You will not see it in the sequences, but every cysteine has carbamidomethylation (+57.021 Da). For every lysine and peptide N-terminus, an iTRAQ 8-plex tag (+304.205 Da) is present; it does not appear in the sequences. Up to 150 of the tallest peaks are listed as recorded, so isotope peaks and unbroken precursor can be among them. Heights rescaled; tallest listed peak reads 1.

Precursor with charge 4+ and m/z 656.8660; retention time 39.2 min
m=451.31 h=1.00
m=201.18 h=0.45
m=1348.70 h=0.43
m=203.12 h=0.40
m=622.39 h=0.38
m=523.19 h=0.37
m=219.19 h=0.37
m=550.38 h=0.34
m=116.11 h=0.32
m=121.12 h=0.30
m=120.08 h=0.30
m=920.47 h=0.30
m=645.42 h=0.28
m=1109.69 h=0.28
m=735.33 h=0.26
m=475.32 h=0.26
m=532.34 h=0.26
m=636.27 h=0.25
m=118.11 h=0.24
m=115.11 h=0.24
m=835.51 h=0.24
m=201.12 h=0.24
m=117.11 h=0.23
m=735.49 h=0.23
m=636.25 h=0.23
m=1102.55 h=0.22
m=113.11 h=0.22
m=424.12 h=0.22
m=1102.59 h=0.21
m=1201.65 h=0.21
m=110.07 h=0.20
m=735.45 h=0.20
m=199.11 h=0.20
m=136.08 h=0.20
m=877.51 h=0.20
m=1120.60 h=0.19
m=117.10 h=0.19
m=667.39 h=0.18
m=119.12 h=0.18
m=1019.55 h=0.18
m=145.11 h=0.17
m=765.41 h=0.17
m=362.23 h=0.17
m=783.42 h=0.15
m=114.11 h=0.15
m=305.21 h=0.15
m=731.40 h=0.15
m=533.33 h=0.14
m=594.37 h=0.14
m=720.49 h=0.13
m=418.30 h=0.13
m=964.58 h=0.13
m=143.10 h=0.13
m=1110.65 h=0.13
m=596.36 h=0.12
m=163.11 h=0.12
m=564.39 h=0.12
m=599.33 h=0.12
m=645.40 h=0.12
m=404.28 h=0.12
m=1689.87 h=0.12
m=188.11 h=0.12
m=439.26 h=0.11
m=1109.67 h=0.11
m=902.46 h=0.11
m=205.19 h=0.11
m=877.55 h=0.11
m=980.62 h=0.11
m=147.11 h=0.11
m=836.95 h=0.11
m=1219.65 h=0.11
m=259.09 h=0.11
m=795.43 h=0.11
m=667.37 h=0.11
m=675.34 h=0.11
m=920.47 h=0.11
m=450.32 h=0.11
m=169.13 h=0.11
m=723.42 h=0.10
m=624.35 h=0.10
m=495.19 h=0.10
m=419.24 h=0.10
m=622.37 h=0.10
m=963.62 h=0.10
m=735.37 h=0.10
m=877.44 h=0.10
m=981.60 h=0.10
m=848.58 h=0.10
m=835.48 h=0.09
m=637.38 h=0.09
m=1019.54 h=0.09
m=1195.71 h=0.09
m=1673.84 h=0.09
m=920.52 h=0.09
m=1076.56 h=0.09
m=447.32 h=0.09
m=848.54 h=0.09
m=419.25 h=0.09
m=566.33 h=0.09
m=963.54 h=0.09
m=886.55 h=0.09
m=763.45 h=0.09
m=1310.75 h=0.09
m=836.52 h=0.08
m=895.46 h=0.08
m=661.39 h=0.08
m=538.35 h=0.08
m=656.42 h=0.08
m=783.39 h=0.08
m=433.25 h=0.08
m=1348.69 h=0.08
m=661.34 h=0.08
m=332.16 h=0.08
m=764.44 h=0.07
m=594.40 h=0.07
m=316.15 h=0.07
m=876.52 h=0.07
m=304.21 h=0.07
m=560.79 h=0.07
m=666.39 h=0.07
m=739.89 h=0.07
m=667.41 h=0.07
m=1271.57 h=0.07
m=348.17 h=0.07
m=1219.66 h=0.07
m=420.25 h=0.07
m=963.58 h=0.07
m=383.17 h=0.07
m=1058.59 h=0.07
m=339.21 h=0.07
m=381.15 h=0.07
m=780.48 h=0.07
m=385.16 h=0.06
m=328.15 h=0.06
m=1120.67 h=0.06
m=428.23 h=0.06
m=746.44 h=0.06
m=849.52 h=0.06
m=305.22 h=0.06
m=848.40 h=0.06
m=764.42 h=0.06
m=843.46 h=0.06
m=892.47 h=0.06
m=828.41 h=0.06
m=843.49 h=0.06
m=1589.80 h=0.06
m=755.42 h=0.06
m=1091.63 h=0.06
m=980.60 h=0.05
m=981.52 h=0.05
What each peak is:
| m/z | ion |
|---|---|
| 110.07 | H immonium |
| 113.11 | reporter |
| 114.11 | reporter |
| 115.11 | reporter |
| 116.11 | reporter |
| 117.11 | reporter |
| 118.11 | reporter |
| 119.12 | reporter |
| 121.12 | reporter |
| 136.08 | Y immonium |
| 418.30 | b(1) |
| 533.33 | b(2) |
| 550.38 | y(2) |
| 720.49 | y(4) |
| 731.40 | b(10)(2+) |
| 755.42 | a(4) |
| 765.41 | b(4)-18 |
| 783.42 | b(4) |
| 795.43 | b(11)(2+) |
| 835.51 | y(5) |
| 836.52 | y(5) iso1 |
| 836.95 | b(12)-18(2+) |
| 902.46 | b(5)-18 |
| 920.47 | b(5) |
| 981.52 | b(15)(2+) |
| 1019.55 | b(6) |
| 1102.59 | b(7)-18 |
| 1120.60 | b(7) |
| 1201.65 | b(8)-18 |
| 1219.65 | b(8) |
| 1348.70 | b(9) |
| 1673.84 | b(12)-17 |
Possible peptides:
1. LDYSHVTVELQTVDGLVK (very strong, 99%)
Modified residues: only the fixed ones | Mass error: -12.7 ppm | Matched intensity: 28% | Bonds covered: 14 of 17 | Precursor neutral mass: 2623.435 Da

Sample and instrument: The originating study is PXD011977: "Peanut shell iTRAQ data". Sample species: Arachis hypogaea. Sample conditions: run type: fraction series; material: shell; extract: high-pH reversed-phase peptide fraction; itraq channels: mixed treatment conditions. Enzyme used for proteolysis: trypsin. Data were collected on TripleTOF 5600.